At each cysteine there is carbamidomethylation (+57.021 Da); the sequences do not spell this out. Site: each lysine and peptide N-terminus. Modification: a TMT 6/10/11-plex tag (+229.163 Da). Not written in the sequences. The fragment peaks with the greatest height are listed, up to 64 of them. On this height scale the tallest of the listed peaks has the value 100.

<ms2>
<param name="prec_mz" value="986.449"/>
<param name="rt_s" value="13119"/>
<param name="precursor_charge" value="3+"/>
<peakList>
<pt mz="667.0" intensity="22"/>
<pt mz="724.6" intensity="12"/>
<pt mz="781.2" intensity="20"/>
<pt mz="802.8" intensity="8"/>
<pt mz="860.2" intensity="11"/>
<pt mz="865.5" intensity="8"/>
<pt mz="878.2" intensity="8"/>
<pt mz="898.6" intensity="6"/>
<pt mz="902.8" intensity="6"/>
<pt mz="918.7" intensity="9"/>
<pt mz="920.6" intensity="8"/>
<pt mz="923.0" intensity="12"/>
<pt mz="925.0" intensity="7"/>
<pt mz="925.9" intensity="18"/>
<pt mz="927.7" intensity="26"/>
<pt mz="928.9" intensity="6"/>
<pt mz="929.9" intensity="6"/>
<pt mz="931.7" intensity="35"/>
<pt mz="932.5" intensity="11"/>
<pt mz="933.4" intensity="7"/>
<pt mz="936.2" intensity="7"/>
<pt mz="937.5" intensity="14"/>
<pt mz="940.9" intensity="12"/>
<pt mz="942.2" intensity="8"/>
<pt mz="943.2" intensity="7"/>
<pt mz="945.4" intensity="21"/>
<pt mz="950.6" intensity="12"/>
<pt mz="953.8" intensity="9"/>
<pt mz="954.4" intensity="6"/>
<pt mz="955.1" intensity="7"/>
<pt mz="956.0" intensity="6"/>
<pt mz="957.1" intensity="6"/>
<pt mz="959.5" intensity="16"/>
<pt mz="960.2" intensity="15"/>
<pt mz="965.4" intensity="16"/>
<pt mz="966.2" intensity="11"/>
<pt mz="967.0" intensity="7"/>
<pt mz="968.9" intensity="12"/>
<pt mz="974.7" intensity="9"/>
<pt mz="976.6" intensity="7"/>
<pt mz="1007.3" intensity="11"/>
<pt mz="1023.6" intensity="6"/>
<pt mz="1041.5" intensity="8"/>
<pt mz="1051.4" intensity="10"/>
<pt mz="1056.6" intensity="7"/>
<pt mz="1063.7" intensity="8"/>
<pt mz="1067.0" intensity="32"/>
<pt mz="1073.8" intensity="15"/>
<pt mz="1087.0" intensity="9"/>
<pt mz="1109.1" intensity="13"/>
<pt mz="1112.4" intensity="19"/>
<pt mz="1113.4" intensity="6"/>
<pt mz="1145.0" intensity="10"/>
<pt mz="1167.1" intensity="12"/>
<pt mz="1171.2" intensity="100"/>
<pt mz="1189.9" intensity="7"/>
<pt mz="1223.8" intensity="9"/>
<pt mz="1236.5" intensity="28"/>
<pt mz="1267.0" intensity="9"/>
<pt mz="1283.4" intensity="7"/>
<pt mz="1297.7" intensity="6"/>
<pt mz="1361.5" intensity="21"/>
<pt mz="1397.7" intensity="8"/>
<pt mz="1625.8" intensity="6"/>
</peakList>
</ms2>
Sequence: HAQGGM[Oxidation]WYGVDINNEDIADNFQAF (80%); something else (20%)
Fragment matches: 667.0 b10(2+); 724.6 b11(2+); 781.2 b12(2+); 950.6 b15-H2O(2+); 959.5 b15(2+); 1023.6 y9-NH3; 1073.8 b17(2+); 1109.1 b18(2+); 1223.8 b20(2+); 1283.4 y11; 1361.5 b22(2+); 1397.7 y12; 1625.8 y14

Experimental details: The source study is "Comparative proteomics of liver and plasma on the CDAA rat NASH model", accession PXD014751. Sample organism: Rattus norvegicus. Sample details: strain: Han Wistar (RjHan:WI); time: 12 weeks on diet; diet: CDAA and CSAA animals mixed in one TMT plex. Enzymatic digestion was performed using trypsin. Fragment spectra were generated by CID and measured on Orbitrap Fusion Lumos. MS2 resolution: low (0.5 m/z tolerance).